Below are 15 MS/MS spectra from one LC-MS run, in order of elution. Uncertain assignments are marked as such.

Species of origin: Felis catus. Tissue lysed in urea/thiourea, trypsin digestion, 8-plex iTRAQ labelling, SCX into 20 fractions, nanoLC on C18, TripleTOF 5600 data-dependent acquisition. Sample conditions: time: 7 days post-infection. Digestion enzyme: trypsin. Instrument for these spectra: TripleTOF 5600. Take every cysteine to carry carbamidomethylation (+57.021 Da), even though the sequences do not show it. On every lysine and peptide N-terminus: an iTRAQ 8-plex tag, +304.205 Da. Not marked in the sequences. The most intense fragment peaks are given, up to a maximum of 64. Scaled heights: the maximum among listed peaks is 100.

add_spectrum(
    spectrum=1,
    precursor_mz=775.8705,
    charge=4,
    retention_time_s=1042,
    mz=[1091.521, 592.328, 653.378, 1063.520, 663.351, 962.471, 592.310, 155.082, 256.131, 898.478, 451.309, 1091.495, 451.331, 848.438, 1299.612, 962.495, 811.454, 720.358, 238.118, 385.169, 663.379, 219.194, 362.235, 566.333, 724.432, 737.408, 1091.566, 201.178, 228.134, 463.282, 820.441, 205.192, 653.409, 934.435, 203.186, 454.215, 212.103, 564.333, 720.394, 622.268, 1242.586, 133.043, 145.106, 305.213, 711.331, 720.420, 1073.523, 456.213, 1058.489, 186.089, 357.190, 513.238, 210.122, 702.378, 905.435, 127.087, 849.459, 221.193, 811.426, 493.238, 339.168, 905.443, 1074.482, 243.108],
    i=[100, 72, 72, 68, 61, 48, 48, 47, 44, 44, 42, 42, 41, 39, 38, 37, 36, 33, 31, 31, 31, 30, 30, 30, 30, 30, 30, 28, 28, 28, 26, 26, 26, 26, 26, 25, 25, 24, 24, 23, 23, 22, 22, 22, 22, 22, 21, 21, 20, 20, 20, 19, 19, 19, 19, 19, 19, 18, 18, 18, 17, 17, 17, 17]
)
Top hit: GTEAGQGGEPGTPTGEAGPSCSSASDK [confident]
PTMs: only the fixed ones
Matched intensity: 47%
Protein's organism: Felis catus
Fragment annotation: 451.309 (y1+), 653.378 (y3+), 811.454 (y5+), 898.478 (y6+), 1058.489 (y7+), 1242.586 (y9+), 1299.612 (y10+), 362.235 (b1+), 463.282 (b2+), 592.328 (b3+), 663.351 (b4+), 720.394 (b5+), 848.438 (b6+), 962.495 (b8+), 1091.521 (b9+), 702.378 (b5-H2O+), 1073.523 (b9-H2O+), 1074.482 (b9-NH3+), 564.333 (a3+), 820.441 (a6+), 238.118 (int. PGT-H2O), 243.108 (int. GQG), 256.131 (int. PGT), 385.169 (int. EPGT), 133.043 (immonium C(cam)), 305.213 (tag ion)

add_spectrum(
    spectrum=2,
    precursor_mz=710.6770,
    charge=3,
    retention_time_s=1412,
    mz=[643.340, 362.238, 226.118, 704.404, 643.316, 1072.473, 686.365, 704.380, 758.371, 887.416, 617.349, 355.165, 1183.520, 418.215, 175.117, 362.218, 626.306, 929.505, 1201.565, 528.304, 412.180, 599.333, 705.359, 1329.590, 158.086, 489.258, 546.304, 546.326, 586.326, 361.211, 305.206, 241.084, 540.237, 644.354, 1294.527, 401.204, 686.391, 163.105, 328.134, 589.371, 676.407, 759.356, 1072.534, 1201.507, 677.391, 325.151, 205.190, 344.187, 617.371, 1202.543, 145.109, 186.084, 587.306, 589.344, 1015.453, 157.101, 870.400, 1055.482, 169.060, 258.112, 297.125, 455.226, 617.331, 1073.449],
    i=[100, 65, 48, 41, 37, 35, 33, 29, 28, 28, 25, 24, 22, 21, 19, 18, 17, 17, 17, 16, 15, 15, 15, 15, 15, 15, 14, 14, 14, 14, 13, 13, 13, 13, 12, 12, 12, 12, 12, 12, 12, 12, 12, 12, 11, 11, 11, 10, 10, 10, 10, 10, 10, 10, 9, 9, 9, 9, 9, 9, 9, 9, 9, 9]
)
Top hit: GPSASPQEGQEDGPAGWR [confident]
PTMs: only the fixed ones
Matched intensity: 53%
Protein's organism: Felis catus
Fragment annotation: 175.117 (y1+), 418.215 (y3+), 489.258 (y4+), 643.340 (y6+), 758.371 (y7+), 887.416 (y8+), 1015.453 (y9+), 1072.473 (y10+), 1201.507 (y11+), 1329.590 (y12+), 362.238 (b1+), 546.326 (b3+), 617.349 (b4+), 704.380 (b5+), 929.505 (b7+), 626.306 (y6-NH3+), 1183.520 (y11-H2O+), 528.304 (b3-H2O+), 686.365 (b5-H2O+), 226.118 (int. PQ), 355.165 (int. PQE), 412.180 (int. PQEG)

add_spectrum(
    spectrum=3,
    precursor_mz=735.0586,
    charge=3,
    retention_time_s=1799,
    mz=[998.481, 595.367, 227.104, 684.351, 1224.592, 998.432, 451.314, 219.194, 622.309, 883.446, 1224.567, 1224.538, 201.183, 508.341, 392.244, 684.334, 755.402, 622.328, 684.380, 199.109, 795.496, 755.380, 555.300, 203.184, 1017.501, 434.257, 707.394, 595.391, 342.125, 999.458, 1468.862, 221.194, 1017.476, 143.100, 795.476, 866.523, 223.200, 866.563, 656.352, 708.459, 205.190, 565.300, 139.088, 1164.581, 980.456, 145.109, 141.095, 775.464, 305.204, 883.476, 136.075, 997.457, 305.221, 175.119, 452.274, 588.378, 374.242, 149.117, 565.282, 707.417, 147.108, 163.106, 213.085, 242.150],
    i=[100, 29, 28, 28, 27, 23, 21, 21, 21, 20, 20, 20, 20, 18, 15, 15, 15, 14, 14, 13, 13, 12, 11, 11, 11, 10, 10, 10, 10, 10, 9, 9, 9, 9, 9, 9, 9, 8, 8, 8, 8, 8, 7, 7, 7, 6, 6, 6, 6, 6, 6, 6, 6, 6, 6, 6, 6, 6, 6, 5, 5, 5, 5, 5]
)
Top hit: SYEAQDPEIASLSGK [confident]
PTMs: only the fixed ones
Matched intensity: 40%
Protein's organism: Felis catus
Fragment annotation: 451.314 (y1+), 508.341 (y2+), 595.367 (y3+), 708.459 (y4+), 795.496 (y5+), 866.523 (y6+), 392.244 (b1+), 555.300 (b2+), 684.351 (b3+), 755.380 (b4+), 883.446 (b5+), 998.481 (b6+), 1224.567 (b8+), 980.456 (b6-H2O+), 656.352 (a3+), 136.075 (immonium Y)

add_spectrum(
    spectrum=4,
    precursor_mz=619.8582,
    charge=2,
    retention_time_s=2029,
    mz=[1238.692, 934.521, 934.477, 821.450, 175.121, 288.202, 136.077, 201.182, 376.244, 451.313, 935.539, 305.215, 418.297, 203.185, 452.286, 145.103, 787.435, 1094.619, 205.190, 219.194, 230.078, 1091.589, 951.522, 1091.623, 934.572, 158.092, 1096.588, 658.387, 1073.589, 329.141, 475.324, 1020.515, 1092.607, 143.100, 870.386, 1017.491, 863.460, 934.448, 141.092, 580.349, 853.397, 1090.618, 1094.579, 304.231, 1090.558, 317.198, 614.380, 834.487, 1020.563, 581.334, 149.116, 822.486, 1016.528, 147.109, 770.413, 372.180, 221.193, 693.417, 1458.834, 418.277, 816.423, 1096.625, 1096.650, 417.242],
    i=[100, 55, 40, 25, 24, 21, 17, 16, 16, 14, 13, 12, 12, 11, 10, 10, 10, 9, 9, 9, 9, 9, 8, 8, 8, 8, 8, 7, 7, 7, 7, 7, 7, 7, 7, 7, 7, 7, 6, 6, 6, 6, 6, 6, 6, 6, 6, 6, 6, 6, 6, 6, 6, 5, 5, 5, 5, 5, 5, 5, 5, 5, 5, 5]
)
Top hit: FEQLELR [doubtful]; FQLEELR [doubtful]
More than one sequence is compatible with the scan.
Fragment annotation (first sequence): 175.121 (y1+), 288.202 (y2+), 417.242 (y3+), 658.387 (y5+), 787.435 (y6+), 452.286 (b1+), 581.334 (b2+), 822.486 (b4+), 951.522 (b5+), 158.092 (y1-NH3+), 770.413 (y6-NH3+), 934.477 (b5-NH3+), 305.215 (tag ion)

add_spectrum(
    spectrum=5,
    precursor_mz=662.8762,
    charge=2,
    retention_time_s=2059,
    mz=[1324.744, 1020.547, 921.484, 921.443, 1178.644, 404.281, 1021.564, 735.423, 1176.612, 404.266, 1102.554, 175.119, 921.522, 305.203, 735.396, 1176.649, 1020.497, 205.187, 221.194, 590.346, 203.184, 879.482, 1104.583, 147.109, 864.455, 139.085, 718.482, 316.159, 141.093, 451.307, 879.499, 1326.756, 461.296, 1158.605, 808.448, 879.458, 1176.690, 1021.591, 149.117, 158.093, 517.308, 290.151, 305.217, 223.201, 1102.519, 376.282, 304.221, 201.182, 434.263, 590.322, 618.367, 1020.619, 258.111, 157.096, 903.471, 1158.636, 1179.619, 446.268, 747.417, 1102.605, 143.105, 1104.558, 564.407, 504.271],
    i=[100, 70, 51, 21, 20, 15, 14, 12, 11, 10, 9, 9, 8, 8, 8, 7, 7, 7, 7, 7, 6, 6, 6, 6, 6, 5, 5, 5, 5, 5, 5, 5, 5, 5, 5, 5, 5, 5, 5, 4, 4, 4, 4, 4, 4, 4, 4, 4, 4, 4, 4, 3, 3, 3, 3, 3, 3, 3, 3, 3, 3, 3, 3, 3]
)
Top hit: VGEAFALTGR [confident]
PTMs: only the fixed ones
Matched intensity: 42%
Protein's organism: Felis catus
Fragment annotation: 175.119 (y1+), 446.268 (y4+), 517.308 (y5+), 735.423 (y7+), 864.455 (y8+), 921.484 (y9+), 404.281 (b1+), 461.296 (b2+), 590.346 (b3+), 808.448 (b5+), 879.482 (b6+), 158.093 (y1-NH3+), 316.159 (y3-NH3+), 903.471 (y9-H2O+), 376.282 (a1+), 1324.744 (parent+), 290.151 (int. AFA)

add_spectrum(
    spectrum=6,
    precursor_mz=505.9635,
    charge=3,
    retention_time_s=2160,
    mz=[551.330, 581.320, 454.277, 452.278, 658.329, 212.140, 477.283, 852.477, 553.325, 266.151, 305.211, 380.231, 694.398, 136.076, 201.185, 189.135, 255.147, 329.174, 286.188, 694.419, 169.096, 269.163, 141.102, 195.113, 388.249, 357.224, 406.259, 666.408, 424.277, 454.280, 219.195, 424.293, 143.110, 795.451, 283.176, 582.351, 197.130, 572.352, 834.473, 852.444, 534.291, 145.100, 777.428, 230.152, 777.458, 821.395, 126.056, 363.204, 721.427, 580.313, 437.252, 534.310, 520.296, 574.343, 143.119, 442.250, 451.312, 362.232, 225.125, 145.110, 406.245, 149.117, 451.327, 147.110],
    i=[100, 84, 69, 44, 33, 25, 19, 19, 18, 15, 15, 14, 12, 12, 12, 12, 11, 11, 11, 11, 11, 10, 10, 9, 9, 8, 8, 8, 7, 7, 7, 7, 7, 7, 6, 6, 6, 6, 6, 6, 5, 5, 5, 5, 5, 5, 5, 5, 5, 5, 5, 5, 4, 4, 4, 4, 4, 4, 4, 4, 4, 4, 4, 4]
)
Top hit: TPAAALDNLVAR [tentative]
Fragment annotation: 572.352 (y5+), 406.259 (b1+), 574.343 (b3+), 305.211 (tag ion)

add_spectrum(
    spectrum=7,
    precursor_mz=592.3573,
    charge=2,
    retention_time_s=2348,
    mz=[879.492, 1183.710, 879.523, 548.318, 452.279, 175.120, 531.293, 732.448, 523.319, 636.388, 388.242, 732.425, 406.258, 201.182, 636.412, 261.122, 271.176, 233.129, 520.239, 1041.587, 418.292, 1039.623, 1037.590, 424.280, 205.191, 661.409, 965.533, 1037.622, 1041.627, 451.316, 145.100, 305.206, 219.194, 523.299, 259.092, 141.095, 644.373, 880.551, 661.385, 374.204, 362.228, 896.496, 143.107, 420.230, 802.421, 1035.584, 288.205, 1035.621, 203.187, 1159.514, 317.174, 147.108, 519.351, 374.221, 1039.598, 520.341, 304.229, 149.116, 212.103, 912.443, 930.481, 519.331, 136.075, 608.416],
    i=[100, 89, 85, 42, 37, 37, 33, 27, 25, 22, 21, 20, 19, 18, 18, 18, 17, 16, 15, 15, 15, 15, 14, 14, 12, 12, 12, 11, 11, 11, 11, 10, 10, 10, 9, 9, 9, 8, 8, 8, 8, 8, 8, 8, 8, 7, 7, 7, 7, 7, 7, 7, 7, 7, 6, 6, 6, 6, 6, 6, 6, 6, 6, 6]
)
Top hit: FALPYIR [fairly confident]
PTMs: only the fixed ones
Matched intensity: 27%
Protein's organism: Felis catus
Fragment annotation: 175.120 (y1+), 288.205 (y2+), 548.318 (y4+), 661.409 (y5+), 732.448 (y6+), 452.279 (b1+), 523.319 (b2+), 636.412 (b3+), 271.176 (y2-NH3+), 531.293 (y4-NH3+), 644.373 (y5-NH3+), 424.280 (a1+), 608.416 (a3+), 136.075 (immonium Y)

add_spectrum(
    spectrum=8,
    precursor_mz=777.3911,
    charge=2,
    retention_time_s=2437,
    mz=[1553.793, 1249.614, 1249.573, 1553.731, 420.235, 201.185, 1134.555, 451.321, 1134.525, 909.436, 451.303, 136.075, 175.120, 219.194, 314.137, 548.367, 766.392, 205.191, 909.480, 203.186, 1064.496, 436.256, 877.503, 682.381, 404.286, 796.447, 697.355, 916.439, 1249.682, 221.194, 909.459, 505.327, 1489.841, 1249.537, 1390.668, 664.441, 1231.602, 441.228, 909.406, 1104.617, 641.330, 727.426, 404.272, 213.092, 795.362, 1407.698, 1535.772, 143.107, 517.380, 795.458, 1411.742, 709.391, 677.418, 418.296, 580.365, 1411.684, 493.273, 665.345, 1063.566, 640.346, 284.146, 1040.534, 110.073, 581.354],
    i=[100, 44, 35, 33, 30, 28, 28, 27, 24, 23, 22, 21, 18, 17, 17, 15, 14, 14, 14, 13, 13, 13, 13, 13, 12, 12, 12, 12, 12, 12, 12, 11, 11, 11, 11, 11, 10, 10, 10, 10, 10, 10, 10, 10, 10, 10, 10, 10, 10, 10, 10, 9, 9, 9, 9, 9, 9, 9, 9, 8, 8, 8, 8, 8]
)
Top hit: DAFQWGSPWR [fairly confident]
PTMs: only the fixed ones
Matched intensity: 11%
Protein's organism: Felis catus
Fragment annotation: 175.120 (y1+), 916.439 (y7+), 1134.555 (y9+), 420.235 (b1+), 766.392 (b4+), 441.228 (y3-NH3+)

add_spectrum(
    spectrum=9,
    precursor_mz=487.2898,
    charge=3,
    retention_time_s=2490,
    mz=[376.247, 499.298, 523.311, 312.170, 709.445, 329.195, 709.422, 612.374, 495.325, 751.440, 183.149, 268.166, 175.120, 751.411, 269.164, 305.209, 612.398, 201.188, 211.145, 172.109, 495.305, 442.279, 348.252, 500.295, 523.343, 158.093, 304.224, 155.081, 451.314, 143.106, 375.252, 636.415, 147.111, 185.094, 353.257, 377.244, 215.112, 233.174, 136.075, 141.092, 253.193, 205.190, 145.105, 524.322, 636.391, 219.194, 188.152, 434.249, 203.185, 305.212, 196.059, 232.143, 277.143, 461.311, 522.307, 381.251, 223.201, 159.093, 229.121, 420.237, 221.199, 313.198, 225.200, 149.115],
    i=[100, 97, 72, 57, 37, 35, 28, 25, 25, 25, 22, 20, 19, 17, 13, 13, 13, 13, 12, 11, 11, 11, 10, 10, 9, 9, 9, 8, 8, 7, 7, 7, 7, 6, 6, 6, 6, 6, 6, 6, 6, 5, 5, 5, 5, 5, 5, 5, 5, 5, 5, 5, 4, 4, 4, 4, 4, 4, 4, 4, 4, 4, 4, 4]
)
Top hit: AFIDPLGLPGR [confident]
PTMs: only the fixed ones
Matched intensity: 67%
Protein's organism: Felis catus
Fragment annotation: 175.120 (y1+), 232.143 (y2+), 329.195 (y3+), 442.279 (y4+), 499.298 (y5+), 612.374 (y6+), 709.445 (y7+), 376.247 (b1+), 523.311 (b2+), 636.391 (b3+), 751.440 (b4+), 158.093 (y1-NH3+), 215.112 (y2-NH3+), 312.170 (y3-NH3+), 348.252 (a1+), 495.325 (a2+), 155.081 (int. PG), 183.149 (int. PL-CO), 211.145 (int. PL), 229.121 (int. ID), 268.166 (int. PLG), 381.251 (int. PLGL), 305.212 (tag ion)

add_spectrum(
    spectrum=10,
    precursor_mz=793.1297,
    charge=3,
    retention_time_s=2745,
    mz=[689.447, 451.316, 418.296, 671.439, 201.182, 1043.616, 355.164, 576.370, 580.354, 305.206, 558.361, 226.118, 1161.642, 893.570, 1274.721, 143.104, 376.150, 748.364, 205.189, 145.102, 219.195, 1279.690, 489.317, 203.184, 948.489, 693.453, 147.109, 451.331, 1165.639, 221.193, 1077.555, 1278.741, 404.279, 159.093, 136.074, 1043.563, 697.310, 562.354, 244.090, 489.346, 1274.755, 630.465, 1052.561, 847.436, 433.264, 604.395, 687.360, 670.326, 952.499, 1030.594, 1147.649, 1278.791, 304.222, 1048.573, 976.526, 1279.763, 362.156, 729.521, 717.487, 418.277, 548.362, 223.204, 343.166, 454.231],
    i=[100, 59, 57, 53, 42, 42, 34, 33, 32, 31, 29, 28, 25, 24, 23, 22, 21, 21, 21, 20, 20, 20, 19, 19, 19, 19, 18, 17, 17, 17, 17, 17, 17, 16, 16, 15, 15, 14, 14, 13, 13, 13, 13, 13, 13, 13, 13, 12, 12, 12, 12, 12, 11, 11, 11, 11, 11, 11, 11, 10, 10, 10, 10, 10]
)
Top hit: IASLPQEVQDVSLLEK [confident]
PTMs: only the fixed ones
Matched intensity: 39%
Protein's organism: Felis catus
Fragment annotation: 451.316 (y1+), 580.354 (y2+), 693.453 (y3+), 893.570 (y5+), 418.296 (b1+), 576.370 (b3+), 689.447 (b4+), 1043.616 (b7+), 562.354 (y2-H2O+), 558.361 (b3-H2O+), 671.439 (b4-H2O+), 548.362 (a3+), 355.164 (int. PQE), 454.231 (int. PQEV)

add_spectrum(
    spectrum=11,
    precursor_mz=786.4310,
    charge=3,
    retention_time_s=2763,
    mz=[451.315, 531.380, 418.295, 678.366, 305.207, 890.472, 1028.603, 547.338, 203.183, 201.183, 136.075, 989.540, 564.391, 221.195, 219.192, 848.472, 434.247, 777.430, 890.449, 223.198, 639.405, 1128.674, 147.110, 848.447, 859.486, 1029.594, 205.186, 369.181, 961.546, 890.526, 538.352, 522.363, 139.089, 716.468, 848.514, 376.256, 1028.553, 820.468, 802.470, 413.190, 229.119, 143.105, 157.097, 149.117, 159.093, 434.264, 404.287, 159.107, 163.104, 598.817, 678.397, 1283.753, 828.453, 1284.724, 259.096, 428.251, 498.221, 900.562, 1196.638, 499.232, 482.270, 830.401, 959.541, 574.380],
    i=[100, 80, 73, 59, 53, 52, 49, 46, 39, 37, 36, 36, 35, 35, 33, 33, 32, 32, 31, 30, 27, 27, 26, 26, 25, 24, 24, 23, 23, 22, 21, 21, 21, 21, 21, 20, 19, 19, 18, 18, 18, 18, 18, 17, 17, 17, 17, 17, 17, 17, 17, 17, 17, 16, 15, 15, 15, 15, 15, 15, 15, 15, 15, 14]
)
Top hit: LELDDVTSNMEQIIK via the M+1 peak [leaning]
Fragment annotation: 451.315 (y1+), 418.295 (b1+), 547.338 (b2+), 890.472 (b5+), 989.540 (b6+), 961.546 (a6+)

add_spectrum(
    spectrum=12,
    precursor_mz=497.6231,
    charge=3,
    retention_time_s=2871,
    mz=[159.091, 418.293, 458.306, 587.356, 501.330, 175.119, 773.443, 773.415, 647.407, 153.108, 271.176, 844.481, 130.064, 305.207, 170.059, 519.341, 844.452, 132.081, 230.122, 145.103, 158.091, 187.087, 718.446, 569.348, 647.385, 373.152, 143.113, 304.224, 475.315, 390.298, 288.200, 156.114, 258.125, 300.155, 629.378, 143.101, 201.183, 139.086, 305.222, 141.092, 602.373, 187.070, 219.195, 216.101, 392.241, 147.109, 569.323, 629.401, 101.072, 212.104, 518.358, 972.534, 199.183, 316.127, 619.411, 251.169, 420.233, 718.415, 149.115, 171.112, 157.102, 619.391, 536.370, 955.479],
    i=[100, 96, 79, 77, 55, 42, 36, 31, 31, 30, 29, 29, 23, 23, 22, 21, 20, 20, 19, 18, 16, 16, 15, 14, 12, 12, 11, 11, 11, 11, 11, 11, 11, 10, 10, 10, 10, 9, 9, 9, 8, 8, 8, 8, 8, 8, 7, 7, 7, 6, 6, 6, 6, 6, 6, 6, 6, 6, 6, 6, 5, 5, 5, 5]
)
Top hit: LTQAWEGLLR [confident]
PTMs: only the fixed ones
Matched intensity: 62%
Fragment annotation: 175.119 (y1+), 288.200 (y2+), 458.306 (y4+), 587.356 (y5+), 773.443 (y6+), 844.481 (y7+), 972.534 (y8+), 418.293 (b1+), 519.341 (b2+), 647.407 (b3+), 718.446 (b4+), 158.091 (y1-NH3+), 271.176 (y2-NH3+), 569.348 (y5-H2O+), 501.330 (b2-H2O+), 629.401 (b3-H2O+), 390.298 (a1+), 619.411 (a3+), 171.112 (int. GL), 187.070 (int. EG), 258.125 (int. AW), 300.155 (int. EGL), 373.152 (int. WEG), 101.072 (immonium Q), 159.091 (immonium W)

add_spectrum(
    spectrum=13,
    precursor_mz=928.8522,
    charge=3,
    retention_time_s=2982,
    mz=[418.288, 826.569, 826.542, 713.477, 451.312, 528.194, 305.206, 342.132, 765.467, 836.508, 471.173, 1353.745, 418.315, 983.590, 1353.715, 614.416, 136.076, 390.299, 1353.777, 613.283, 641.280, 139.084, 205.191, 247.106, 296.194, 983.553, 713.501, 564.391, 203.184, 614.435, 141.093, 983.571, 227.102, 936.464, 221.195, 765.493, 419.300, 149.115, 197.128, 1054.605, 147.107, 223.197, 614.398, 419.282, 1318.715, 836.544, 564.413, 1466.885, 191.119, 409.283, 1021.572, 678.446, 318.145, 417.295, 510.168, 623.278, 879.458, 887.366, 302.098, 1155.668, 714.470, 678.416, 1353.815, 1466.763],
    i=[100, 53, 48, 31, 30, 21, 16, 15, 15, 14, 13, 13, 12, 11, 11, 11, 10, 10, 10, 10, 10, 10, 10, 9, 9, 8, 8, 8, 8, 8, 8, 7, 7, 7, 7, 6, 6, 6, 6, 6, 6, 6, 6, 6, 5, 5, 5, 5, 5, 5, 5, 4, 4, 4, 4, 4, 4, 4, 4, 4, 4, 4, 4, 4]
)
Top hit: IPVVLPEDEGIYTAFASNIK [confident]
PTMs: only the fixed ones
Matched intensity: 47%
Protein's organism: Felis catus
Fragment annotation: 451.312 (y1+), 564.413 (y2+), 678.446 (y3+), 765.467 (y4+), 836.508 (y5+), 983.590 (y6+), 1054.605 (y7+), 1155.668 (y8+), 1318.715 (y9+), 418.288 (b1+), 614.416 (b3+), 713.477 (b4+), 826.569 (b5+), 1353.745 (b10+), 390.299 (a1+), 296.194 (int. PVV), 302.098 (int. DEG), 136.076 (immonium Y)

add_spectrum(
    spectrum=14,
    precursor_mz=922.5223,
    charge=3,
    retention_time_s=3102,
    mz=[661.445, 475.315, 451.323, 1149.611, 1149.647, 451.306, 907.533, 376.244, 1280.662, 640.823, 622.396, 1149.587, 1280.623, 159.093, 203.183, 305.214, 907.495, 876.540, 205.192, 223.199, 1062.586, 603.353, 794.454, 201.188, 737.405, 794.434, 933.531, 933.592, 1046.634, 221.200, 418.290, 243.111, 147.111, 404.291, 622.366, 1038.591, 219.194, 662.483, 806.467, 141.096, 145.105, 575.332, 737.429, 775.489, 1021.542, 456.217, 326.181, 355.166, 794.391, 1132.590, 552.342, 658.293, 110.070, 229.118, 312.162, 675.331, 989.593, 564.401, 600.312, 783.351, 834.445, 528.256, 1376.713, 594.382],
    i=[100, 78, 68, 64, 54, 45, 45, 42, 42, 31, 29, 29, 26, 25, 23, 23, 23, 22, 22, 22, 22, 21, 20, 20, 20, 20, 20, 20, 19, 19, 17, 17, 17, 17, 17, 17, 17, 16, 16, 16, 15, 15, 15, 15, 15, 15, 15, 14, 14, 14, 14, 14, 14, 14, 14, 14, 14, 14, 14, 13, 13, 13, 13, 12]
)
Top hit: AVFNGLNQMIVVELGTNPLK [fairly confident]
PTMs: only the fixed ones
Matched intensity: 26%
Protein's organism: Felis catus
Fragment annotation: 451.323 (y1+), 564.401 (y2+), 661.445 (y3+), 775.489 (y4+), 876.540 (y5+), 1046.634 (y7+), 376.244 (b1+), 475.315 (b2+), 622.396 (b3+), 594.382 (a3+)

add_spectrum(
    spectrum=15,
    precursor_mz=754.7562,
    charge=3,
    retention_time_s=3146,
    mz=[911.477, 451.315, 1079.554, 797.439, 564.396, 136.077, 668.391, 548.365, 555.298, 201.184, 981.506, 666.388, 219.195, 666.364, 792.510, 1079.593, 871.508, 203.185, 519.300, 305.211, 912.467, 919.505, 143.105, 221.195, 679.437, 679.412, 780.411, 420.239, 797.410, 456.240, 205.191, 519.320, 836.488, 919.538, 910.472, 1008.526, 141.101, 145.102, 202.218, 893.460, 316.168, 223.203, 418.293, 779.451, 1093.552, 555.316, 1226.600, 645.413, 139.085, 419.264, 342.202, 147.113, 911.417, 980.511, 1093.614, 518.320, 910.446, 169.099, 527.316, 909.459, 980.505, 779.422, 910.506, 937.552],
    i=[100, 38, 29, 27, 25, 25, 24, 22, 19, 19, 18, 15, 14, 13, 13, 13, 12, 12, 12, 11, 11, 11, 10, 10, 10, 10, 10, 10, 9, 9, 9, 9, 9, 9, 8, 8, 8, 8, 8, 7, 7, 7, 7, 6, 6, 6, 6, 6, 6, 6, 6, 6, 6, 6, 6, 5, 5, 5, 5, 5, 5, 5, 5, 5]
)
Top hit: SYLENPAFMLLDLK [confident]
PTMs: only the fixed ones
Matched intensity: 44%
Protein's organism: Felis catus
Fragment annotation: 451.315 (y1+), 564.396 (y2+), 679.437 (y3+), 792.510 (y4+), 555.316 (b2+), 668.391 (b3+), 797.439 (b4+), 911.477 (b5+), 1008.526 (b6+), 1079.554 (b7+), 779.422 (b4-H2O+), 893.460 (b5-H2O+), 527.316 (a2+), 342.202 (int. LLD), 136.077 (immonium Y), 305.211 (tag ion)